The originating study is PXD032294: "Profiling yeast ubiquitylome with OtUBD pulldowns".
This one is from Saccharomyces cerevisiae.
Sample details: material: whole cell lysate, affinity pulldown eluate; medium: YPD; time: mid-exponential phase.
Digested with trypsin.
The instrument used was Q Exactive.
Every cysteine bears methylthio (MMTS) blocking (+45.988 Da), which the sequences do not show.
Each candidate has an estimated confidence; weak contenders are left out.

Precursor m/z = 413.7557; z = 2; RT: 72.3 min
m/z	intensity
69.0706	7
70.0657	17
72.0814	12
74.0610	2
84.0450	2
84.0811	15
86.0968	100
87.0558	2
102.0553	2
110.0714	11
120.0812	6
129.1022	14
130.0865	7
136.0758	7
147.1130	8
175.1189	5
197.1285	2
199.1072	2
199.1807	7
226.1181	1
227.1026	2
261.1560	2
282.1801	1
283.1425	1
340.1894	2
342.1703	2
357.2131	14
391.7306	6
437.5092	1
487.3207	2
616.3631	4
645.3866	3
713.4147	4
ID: IPEILNK
Confidence in the match: confident
Modified residues: none
Calculated mass: 825.4960 Da
Precursor error: +1.0 ppm
Share of listed intensity explained: 73%
Cleavages seen: 5 of 6
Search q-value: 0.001
Protein match: Ubiquitin-activating enzyme E1-like (UBA2, P52488)
Organism: Saccharomyces cerevisiae
Order not fixed by the main ion series: none
Interpreted peaks: 70.0657 -> imm P | 84.0450 -> imm E-H2O | 84.0811 -> imm K-NH3 | 86.0968 -> imm L/I | 87.0558 -> imm N | 102.0553 -> imm E | 129.1022 -> y1-H2O | 130.0865 -> y1-NH3 | 147.1130 -> y1 | 199.1072 -> int PE-CO | 227.1026 -> int PE | 261.1560 -> y2 | 340.1894 -> b3 | 357.2131 -> y6^2 | 487.3207 -> y4 | 616.3631 -> y5 | 713.4147 -> y6